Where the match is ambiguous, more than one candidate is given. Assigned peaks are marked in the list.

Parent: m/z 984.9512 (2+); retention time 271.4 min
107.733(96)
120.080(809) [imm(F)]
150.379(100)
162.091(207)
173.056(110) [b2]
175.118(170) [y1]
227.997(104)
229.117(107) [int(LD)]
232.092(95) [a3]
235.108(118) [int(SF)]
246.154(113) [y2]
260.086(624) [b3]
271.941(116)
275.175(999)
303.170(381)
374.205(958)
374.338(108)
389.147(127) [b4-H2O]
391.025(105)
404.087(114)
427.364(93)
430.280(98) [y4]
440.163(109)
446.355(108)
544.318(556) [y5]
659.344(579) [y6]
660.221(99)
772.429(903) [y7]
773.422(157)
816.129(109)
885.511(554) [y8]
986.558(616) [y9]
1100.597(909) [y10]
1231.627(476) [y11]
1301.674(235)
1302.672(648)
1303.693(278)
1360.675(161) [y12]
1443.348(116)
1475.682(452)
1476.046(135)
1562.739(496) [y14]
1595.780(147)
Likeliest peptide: DGSFSDEMNTILDNLAAR (99%)
Elemental formula: C81H129N23O32S | Theoretical neutral mass: 1967.8895 Da | Error: -0.8 ppm | Bond coverage: 14 of 17 | Species: Homo sapiens

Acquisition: The analysed material came from Homo sapiens. The sample: fraction: 09. Precursor fragmentation: HCD.